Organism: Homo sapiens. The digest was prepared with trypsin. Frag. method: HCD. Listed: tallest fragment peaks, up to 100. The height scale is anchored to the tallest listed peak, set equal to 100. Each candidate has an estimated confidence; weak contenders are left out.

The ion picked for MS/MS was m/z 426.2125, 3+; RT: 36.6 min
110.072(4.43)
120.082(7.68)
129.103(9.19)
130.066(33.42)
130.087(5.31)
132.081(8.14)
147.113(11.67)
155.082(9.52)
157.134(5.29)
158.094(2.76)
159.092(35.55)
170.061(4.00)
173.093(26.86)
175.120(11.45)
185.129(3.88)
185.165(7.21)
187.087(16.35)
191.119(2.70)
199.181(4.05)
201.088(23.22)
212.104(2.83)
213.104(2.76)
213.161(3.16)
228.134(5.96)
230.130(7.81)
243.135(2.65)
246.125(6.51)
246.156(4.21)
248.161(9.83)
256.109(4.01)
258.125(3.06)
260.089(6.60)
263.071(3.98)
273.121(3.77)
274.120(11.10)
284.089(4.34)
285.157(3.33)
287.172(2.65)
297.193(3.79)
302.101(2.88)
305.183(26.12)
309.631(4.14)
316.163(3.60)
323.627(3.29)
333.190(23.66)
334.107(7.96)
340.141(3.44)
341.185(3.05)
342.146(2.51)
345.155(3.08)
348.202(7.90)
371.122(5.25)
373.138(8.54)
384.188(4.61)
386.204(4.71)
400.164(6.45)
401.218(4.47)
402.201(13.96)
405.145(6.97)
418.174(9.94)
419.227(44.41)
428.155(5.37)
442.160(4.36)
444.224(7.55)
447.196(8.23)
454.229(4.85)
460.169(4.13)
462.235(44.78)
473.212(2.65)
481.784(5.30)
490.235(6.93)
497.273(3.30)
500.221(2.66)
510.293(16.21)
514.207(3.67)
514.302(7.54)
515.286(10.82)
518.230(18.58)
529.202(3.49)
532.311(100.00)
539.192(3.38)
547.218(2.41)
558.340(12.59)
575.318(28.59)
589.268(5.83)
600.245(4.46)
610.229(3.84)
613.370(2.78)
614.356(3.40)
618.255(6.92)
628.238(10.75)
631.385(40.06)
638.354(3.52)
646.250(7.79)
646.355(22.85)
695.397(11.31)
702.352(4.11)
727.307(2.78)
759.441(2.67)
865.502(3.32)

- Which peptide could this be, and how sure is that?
  AEGDSWVLNGTK (prob. 99%)

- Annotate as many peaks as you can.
  y1-H2O 129.103
y1-NH3 130.087
y1 147.113
W immonium 159.092
a2 173.093
VL-CO internal 185.165
b2 201.088
VL internal 213.161
LN internal 228.134
SW-CO internal 246.125
y2 248.161
SW-H2O internal 256.109
GDS internal 260.089
NGT internal 273.121
SW internal 274.120
EGD-H2O internal 284.089
LNG internal 285.157
y3-H2O 287.172
EGD internal 302.101
y3 305.183
b4 373.138
LNGT internal 386.204
y4-H2O 401.218
y4-NH3 402.201
y4 419.227
b5-H2O 442.160
b5 460.169
y5-H2O 514.302
y5-NH3 515.286
y5 532.311
y6-H2O 613.370
y6-NH3 614.356
a6 618.255
b6-H2O 628.238
y6 631.385
b6 646.250
b7-H2O 727.307

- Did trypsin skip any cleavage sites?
  None were missed.